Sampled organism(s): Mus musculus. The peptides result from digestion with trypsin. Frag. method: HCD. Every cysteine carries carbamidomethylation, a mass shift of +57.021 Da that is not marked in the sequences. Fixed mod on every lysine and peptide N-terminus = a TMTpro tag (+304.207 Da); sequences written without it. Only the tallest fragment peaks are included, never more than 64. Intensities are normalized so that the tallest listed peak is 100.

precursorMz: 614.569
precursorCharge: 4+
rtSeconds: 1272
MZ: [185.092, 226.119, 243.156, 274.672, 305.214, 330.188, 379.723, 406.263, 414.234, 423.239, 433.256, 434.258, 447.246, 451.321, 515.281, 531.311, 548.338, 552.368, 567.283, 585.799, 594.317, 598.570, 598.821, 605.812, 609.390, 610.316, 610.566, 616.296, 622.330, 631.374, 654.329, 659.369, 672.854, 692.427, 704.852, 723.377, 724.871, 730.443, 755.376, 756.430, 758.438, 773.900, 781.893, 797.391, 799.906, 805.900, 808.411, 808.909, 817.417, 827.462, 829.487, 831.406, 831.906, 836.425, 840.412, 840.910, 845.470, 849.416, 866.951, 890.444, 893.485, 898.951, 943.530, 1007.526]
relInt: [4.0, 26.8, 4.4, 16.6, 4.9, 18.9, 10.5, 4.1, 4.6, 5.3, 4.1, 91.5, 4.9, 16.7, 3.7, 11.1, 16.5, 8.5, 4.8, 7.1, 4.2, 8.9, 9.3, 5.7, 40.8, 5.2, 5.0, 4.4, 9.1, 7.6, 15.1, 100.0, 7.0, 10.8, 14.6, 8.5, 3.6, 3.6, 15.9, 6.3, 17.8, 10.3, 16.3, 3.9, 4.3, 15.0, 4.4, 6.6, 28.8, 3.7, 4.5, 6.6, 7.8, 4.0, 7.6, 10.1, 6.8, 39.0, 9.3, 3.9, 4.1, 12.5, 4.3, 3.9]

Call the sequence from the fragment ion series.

In neutral form, the 4+ precursor at m/z 614.569 has a mass of 2454.247 Da.

The y-ion series, read from the C-terminus, with a start of 19.018 (water plus a proton):
y1 451.321: +432.303 = K(+304.21)
y2 552.368: +101.047 = T
y3 609.390: +57.022 = G
y4 756.430: +147.040 = M(+15.99)
y5 893.485: +137.055 = H
y6 1007.526: +114.041 = N
From the last y ion to the intact peptide (MH+): 1447.73 = a gap, left open

b series, reading in from the N-terminus, initial value a proton (1.007):
b1 434.258: +433.251 = E with the terminal +304.21
b2 531.311: +97.053 = P
b3 659.369: +128.058 = Q
b4 758.438: +99.069 = V
b5 845.470: +87.032 = S

Given the precursor mass, the b ion at 845.470 and the y ion at 1007.526 break bonds that are 603.27 apart: a gap, left open

Reading, N- to C-terminus: EPQVS[gap 603.27]NHM[Oxidation]GTK (unresolved stretches are given as masses).

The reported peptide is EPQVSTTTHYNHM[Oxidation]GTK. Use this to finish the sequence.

- TTTHY: calculated 603.265, observed 603.27
Peptide mass: 2454.246 Da (calculated).

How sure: very strong, 99%
Annotation: 226.119: int. PQ, 305.214: cleaved tag, 406.263: a1, 434.258: b1, 447.246: y5²⁺, 451.321: y1, 531.311: b2, 552.368: y2, 567.283: b12³⁺, 585.799: y7²⁺, 598.570: precursor-CH4SO⁴⁺, 598.821: precursor-CH4SO⁴⁺+i, 609.390: y3, 610.316: precursor-NH3⁴⁺, 610.566: precursor-NH3⁴⁺+i, 616.296: b13³⁺, 622.330: y8-CH4SO²⁺, 631.374: a3, 654.329: y8²⁺, 659.369: b3, 672.854: y9-CH4SO²⁺, 692.427: y4-CH4SO, 704.852: y9²⁺, 723.377: y10-CH4SO²⁺, 724.871: b10²⁺, 730.443: a4, 755.376: y10²⁺, 756.430: y4, 758.438: b4, 773.900: y11-CH4SO²⁺, 781.893: b11²⁺, 797.391: y11-NH3²⁺, 805.900: y11²⁺, 817.417: y12-CH4SO²⁺, 827.462: b5-H2O, 829.487: y5-CH4SO, 840.412: y12-H2O²⁺, 840.910: y12-NH3²⁺, 845.470: b5, 849.416: y12²⁺, 866.951: y13-CH4SO²⁺, 890.444: y13-NH3²⁺, 893.485: y5, 898.951: y13²⁺, 943.530: y6-CH4SO, 1007.526: y6